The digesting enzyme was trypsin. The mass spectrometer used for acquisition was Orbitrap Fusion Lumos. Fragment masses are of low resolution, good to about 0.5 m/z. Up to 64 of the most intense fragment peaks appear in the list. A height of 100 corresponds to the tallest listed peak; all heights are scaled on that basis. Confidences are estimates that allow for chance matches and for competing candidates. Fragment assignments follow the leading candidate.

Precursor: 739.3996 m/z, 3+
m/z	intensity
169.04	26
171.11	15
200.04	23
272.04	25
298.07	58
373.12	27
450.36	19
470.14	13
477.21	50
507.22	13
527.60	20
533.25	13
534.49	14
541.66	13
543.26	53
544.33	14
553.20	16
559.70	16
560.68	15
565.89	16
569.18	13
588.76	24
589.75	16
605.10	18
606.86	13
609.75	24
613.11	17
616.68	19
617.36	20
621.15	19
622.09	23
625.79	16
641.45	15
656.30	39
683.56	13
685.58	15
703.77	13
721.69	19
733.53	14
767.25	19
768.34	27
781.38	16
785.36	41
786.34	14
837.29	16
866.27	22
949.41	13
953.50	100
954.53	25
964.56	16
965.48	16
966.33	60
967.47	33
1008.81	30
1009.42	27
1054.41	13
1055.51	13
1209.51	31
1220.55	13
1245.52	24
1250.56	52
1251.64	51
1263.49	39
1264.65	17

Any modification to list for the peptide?
None to report.

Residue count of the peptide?
It has 22 residues.

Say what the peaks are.
272.04: y2+
373.12: y3+
543.26: y5+
656.30: y6+
785.36: y7+
953.50: y9+
477.21: y9++
1054.41: y10+
1250.56: y12+
625.79: y12++
1008.81: y20++
200.04: b2+
966.33: b10+
1263.49: b13+
837.29: b17++
1245.52: b13-H2O+
733.53: prec-H2O+++
544.33: y5+ isotope
786.34: y7+ isotope
954.53: y9+ isotope
967.47: b10+ isotope
1251.64: y12+ isotope
1264.65: b13+ isotope

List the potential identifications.
1. AQSFGPAHGIPVTPAELGLTPR [secure]

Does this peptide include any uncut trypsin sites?
Missed cleavages: none.

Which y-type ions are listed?
y2, y3, y5, y6, y7, y9, y10, y12 and y20.

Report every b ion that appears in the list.
b2, b10, b13 and b17.